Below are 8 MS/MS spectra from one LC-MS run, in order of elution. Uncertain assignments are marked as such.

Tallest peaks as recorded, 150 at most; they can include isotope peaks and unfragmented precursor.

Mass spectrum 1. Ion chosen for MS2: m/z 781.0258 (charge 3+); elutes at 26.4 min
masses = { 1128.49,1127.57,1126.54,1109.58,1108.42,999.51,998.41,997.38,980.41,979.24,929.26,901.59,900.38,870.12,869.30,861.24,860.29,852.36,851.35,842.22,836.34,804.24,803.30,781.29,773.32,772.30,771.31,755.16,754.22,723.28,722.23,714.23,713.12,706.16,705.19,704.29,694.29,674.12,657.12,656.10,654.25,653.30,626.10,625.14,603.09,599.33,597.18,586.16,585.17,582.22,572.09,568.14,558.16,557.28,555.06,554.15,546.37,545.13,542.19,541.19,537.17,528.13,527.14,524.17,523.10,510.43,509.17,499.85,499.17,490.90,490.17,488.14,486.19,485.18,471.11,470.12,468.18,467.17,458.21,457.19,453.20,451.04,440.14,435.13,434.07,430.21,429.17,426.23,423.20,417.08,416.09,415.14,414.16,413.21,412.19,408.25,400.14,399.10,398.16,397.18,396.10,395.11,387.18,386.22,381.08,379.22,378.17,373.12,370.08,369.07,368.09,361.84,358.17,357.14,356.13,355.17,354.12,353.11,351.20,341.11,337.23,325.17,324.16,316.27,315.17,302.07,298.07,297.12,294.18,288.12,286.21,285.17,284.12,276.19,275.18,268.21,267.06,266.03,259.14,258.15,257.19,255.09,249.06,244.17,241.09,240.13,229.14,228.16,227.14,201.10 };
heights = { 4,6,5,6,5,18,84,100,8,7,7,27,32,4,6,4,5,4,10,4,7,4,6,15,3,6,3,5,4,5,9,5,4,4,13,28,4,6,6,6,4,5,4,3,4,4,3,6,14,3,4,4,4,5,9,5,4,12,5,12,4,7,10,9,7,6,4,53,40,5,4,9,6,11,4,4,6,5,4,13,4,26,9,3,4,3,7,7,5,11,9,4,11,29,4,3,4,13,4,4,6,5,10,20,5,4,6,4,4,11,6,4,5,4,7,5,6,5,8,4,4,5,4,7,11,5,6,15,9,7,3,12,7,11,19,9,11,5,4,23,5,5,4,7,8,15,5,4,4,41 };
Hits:
#1 AEGQVSVEGDDQEPPVYQHEK - 0.99
Matched intensity: 31% | Order taken from the database: A1-E2, G3-Q4, S6-E13, H19-K21
Fragment annotation:
* 201.10 = b2
* 240.13 = b3-H2O
* 258.15 = b3 or y2-H2O
* 369.07 = b4-NH3
* 370.08 = b4-NH3 M+1
* 386.22 = b4
* 413.21 = y3
* 414.16 = y3 M+1
* 457.19 = a5 or y11 3+
* 485.18 = b5
* 499.17 = y8 2+
* 524.17 = y4-NH3
* 541.19 = y4
* 542.19 = y4 M+1
* 704.29 = y5
* 705.19 = y5 M+1
* 803.30 = y6
* 804.24 = y6 M+1
* 900.38 = y7
* 980.41 = y8-NH3
* 997.38 = y8

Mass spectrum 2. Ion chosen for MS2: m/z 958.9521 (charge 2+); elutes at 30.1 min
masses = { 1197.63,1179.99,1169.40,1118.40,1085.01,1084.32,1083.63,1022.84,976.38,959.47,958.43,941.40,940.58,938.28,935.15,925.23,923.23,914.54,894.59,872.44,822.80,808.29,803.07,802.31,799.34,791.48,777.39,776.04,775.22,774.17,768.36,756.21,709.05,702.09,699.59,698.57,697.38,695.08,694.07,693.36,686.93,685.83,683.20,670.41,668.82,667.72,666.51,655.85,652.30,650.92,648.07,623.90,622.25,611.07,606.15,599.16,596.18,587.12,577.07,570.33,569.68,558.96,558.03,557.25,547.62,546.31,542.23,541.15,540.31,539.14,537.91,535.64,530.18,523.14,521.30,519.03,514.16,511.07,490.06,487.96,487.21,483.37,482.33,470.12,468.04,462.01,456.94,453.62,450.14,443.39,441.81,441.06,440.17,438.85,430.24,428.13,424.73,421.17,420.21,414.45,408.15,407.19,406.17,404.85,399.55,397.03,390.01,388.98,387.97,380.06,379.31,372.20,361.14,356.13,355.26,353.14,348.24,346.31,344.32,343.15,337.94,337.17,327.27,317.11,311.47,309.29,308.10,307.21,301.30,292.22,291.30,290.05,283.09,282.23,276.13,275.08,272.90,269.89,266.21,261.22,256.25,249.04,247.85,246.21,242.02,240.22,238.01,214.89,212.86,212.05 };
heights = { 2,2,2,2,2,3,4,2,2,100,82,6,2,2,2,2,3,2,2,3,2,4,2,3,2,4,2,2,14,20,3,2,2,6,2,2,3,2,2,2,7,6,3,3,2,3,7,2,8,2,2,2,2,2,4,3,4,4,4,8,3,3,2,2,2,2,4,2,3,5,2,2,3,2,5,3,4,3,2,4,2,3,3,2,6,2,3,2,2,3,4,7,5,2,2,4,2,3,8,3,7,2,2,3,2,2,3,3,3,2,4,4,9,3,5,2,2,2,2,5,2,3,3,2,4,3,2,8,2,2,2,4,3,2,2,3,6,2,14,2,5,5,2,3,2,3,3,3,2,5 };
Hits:
#1 HQLYC[Carbamidomethyl]PGYVIEEHSGK - 0.99
Matched intensity: 6% | Order taken from the database: H1-Q2, L3-Y4, P6-E11, H13-K16
Fragment annotation:
* 238.01 = a2
* 247.85 = b2-H2O
* 266.21 = b2
* 361.14 = b3-H2O
* 428.13 = y4
* 542.23 = b4
* 557.25 = y5
* 702.09 = b5

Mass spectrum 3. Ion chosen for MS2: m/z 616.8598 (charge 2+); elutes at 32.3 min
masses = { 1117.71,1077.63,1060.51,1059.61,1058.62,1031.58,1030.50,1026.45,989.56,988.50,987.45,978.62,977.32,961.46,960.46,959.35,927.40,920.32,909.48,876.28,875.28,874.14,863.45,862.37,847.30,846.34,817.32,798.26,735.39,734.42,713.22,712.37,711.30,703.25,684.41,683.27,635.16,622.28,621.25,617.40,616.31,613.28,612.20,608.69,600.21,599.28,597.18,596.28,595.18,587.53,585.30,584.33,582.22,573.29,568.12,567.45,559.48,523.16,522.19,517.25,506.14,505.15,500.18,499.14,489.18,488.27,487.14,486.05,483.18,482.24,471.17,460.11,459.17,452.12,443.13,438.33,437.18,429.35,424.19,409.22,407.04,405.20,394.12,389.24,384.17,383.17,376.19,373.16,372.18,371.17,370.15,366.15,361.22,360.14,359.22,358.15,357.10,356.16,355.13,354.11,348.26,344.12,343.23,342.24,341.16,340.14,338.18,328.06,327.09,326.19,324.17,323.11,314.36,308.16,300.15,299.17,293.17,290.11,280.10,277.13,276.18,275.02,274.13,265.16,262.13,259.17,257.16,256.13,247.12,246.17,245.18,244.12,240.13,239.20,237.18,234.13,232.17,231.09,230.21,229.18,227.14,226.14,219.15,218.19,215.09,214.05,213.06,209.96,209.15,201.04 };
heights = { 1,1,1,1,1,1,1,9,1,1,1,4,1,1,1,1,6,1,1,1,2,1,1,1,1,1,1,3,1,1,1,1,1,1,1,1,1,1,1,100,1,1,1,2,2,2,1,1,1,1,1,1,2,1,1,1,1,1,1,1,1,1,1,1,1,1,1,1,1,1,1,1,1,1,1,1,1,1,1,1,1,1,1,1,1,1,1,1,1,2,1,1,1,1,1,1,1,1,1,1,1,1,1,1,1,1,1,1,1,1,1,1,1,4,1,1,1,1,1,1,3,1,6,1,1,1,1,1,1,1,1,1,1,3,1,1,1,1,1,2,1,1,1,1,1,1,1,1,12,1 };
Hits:
#1 VRDQLVYLAR - 0.90
Matched intensity: 7% | Order taken from the database: V1-R2, L5-V6
Fragment annotation:
* 229.18 = y2-NH3
* 239.20 = b2-NH3
* 246.17 = y2
* 256.13 = b2
* 359.22 = y3
* 371.17 = b3
* 482.24 = b4-NH3
* 522.19 = y4
* 608.69 = precursor-NH3 2+
* 711.30 = b6
* 734.42 = y6
* 960.46 = y8-NH3
* 961.46 = y8-NH3 M+1
* 1058.62 = b9

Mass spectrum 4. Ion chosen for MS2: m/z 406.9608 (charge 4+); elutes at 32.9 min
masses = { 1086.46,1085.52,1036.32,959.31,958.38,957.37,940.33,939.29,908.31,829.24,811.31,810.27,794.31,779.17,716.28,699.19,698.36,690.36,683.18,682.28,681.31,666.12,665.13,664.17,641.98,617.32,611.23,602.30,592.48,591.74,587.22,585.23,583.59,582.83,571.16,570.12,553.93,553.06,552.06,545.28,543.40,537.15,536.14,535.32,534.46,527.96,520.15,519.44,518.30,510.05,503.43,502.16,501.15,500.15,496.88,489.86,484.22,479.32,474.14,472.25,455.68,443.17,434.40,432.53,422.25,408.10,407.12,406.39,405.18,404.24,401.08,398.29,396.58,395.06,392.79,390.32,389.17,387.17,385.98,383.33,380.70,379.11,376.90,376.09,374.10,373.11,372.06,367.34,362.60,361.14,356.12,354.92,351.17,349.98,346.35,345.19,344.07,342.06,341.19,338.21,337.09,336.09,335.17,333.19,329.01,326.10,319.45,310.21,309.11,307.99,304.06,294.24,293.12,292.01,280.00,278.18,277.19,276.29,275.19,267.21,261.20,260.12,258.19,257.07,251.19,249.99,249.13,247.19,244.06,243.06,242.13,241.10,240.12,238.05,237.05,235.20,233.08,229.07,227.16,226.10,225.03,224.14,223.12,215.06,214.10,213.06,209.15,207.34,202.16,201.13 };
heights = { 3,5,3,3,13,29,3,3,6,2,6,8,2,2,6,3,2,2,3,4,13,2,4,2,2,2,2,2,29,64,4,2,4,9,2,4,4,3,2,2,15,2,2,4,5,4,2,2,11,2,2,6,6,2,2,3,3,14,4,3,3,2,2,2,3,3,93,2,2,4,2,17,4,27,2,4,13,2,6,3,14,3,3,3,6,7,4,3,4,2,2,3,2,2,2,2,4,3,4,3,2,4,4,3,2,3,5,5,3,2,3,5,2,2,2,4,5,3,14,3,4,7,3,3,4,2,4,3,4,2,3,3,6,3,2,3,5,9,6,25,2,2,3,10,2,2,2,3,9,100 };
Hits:
#1 DIDVPKFEYNEKK - 0.99
Matched intensity: 38% | Order taken from the database: D1-I2
Fragment annotation:
* 201.13 = a2
* 229.07 = b2
* 275.19 = y2
* 344.07 = b3
* 389.17 = y9-H2O 3+ or y9-NH3 3+
* 395.06 = y9 3+
* 404.24 = y3
* 479.32 = y7 2+
* 518.30 = y4
* 519.44 = y4 M+1
* 543.40 = y8 2+
* 582.83 = y9-H2O 2+
* 591.74 = y9 2+
* 681.31 = y5
* 682.28 = y5 M+1
* 810.27 = y6
* 957.37 = y7
* 958.38 = y7 M+1
* 1085.52 = y8
* 1086.46 = y8 M+1

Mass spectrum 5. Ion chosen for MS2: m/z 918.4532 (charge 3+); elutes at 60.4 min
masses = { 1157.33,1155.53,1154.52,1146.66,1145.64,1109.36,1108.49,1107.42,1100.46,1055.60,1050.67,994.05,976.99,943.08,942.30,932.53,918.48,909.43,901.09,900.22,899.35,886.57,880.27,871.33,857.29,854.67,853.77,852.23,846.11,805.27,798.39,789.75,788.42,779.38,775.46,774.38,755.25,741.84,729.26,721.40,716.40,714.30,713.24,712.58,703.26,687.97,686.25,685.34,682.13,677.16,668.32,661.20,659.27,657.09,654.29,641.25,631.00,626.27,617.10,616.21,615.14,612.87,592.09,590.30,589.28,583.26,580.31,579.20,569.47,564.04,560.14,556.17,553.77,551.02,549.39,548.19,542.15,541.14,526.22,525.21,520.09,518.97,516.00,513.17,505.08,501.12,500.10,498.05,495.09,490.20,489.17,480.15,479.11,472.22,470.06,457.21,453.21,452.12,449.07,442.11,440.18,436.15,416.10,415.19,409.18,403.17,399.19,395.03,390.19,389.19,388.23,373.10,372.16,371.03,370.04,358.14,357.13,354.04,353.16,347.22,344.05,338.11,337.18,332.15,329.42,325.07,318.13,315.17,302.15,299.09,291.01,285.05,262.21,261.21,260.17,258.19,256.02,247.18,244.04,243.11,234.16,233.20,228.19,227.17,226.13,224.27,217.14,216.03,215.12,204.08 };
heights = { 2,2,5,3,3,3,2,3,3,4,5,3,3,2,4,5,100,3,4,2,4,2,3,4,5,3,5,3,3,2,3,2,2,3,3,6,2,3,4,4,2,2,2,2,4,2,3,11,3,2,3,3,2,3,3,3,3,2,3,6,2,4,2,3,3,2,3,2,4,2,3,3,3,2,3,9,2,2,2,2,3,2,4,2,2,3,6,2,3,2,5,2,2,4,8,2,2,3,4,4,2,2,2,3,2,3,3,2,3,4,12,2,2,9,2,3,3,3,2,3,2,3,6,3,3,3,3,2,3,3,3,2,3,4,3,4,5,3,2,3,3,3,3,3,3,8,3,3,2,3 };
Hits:
#1 LLPGYMVPAYMIEM[Oxidation]EQWPVTPSGK - 0.70
#2 LLPGYMVPAYM[Oxidation]IEMEQWPVTPSGK - 0.20
Fragment annotation, assuming the first:
* 204.08 = y2
* 227.17 = b2
* 291.01 = y3
* 388.23 = y4
* 389.19 = y4 M+1
* 489.17 = y5
* 685.34 = y7
* 686.25 = y7 M+1
* 774.38 = b7
* 775.46 = b7 M+1

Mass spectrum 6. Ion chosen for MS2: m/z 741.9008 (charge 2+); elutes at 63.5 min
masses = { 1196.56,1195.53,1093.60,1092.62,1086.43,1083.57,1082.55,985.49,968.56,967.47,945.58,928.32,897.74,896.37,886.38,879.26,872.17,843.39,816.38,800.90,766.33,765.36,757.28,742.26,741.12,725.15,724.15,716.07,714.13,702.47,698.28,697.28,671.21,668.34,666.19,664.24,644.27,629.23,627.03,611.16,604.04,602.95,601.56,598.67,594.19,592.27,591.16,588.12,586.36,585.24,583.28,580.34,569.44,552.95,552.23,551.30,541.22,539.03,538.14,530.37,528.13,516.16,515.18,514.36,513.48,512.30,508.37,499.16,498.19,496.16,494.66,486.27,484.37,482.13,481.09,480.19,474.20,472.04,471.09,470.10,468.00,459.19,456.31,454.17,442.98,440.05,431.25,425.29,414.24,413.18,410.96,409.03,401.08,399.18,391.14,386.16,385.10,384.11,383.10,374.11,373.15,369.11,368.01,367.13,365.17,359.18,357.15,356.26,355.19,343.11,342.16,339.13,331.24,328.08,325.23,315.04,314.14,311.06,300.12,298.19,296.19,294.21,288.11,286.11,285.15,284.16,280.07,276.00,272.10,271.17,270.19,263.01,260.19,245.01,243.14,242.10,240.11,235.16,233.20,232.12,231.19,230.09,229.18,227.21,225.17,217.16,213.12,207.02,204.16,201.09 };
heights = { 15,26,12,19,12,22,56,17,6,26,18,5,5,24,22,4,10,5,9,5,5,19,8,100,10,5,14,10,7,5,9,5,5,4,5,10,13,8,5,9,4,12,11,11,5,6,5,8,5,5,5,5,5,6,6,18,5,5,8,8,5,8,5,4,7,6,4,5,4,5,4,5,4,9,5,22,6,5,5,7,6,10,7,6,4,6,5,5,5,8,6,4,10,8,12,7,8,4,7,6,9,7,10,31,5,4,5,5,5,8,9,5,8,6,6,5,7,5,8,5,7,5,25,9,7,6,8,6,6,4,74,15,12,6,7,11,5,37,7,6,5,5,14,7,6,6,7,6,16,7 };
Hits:
#1 SSILDAMTLALYGK - 0.99
Matched intensity: 32% | Order taken from the database: S1-I3, G13-K14
Fragment annotation:
* 204.16 = y2
* 260.19 = a3
* 270.19 = b3-H2O
* 288.11 = b3
* 367.13 = y3
* 368.01 = y3 M+1
* 373.15 = a4
* 401.08 = b4
* 480.19 = y4
* 481.09 = y4 M+1
* 498.19 = b5-H2O
* 516.16 = b5
* 551.30 = y5
* 552.23 = y5 M+1
* 664.24 = y6
* 765.36 = y7
* 766.33 = y7 M+1
* 896.37 = y8
* 967.47 = y9
* 968.56 = y9 M+1
* 985.49 = b10-H2O
* 1082.55 = y10
* 1083.57 = y10 M+1
* 1195.53 = y11
* 1196.56 = y11 M+1

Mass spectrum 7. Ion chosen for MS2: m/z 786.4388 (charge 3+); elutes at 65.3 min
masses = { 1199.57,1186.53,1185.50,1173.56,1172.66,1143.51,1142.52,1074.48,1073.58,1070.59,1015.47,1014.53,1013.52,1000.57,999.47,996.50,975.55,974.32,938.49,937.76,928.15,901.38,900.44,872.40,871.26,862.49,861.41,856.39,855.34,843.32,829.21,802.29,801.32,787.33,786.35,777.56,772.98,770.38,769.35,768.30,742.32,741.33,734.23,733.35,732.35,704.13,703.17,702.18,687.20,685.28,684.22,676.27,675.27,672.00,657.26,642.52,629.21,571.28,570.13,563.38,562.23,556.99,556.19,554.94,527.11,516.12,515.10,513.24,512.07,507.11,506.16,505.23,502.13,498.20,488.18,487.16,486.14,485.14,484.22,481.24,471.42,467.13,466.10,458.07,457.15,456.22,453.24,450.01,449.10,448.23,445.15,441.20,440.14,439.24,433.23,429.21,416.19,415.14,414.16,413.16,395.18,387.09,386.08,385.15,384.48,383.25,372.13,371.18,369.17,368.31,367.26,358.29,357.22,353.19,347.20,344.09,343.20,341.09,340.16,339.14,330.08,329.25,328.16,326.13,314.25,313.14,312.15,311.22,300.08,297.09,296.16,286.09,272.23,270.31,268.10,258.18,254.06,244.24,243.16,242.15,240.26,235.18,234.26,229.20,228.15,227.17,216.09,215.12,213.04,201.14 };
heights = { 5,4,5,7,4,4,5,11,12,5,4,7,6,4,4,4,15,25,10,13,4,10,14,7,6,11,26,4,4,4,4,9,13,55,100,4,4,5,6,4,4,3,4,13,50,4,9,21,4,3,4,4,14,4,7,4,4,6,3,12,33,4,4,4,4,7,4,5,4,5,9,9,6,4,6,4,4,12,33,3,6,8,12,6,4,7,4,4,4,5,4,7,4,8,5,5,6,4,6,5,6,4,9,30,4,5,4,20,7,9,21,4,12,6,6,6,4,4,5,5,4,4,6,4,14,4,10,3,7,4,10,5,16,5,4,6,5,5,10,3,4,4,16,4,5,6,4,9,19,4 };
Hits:
#1 VITAVPVDGFGEVVIEGIGGTISK - 0.99
Matched intensity: 30% | Order taken from the database: V1-I2, T3-A4, P6-F10, G11-E12, S23-K24
Fragment annotation:
* 213.04 = b2
* 234.26 = y2
* 286.09 = a3
* 296.16 = b3-H2O
* 330.08 = y3-NH3
* 347.20 = y3
* 385.15 = b4
* 386.08 = b4 M+1
* 448.23 = y4
* 484.22 = b5
* 485.14 = b5 M+1
* 505.23 = y5
* 562.23 = y6
* 563.38 = y6 M+1
* 675.27 = y7
* 676.27 = y7 M+1
* 732.35 = y8
* 733.35 = y8 M+1
* 843.32 = y9-H2O
* 861.41 = y9
* 862.49 = y9 M+1
* 974.32 = y10
* 999.47 = b10
* 1073.58 = y11
* 1172.66 = y12
* 1185.50 = b12
* 1186.53 = b12 M+1

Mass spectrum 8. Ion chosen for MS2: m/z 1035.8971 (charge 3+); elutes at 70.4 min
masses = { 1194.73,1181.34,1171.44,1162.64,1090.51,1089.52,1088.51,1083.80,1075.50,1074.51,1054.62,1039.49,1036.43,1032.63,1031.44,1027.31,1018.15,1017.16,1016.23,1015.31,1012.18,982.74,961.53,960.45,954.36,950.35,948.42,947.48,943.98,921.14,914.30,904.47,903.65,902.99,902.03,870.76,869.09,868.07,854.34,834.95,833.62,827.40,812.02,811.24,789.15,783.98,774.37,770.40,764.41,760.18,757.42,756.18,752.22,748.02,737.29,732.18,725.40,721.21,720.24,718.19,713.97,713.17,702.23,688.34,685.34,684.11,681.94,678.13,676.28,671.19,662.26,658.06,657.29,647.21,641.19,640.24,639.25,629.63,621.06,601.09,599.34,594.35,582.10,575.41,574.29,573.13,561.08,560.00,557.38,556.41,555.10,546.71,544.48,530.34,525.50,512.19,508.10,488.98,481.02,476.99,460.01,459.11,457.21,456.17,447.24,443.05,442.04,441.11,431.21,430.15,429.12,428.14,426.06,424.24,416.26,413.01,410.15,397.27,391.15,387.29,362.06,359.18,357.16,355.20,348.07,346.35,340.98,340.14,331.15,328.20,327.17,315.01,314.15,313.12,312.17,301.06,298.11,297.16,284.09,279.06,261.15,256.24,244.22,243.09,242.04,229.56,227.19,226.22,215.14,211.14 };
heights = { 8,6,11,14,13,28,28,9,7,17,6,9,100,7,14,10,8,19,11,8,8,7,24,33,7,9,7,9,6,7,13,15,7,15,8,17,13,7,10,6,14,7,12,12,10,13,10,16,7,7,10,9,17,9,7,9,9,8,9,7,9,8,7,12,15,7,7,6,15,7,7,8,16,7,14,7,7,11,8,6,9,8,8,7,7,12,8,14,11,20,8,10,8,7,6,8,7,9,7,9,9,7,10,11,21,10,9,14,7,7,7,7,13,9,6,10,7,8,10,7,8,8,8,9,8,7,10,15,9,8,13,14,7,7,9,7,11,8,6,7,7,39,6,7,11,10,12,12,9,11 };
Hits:
#1 AIAVFEESNILPSLPQAYFLITQIHYK - 0.99
Matched intensity: 11% | Order taken from the database: A1-A3, E6-I10, P12-S13, L14-Y18, F19-T22, Q23-I24, H25-K27
Fragment annotation:
* 256.24 = b3
* 355.20 = b4
* 447.24 = y3
* 688.34 = y5
* 868.07 = y14 2+
* 869.09 = y22 3+
* 960.45 = y16 2+
* 1074.51 = b10
* 1075.50 = b10 M+1
* 1162.64 = y9

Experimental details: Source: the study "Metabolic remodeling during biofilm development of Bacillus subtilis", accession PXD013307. Species: Bacillus subtilis subsp. subtilis NCIB 3610 = ATCC 6051 = DSM 10. Sample details: strain: NCIB 3610; material: pellicle biofilm cells; time: 32 h. The digest was prepared with trypsin. Fragmentation: HCD. Fragment m/z values are accurate only to about 0.5.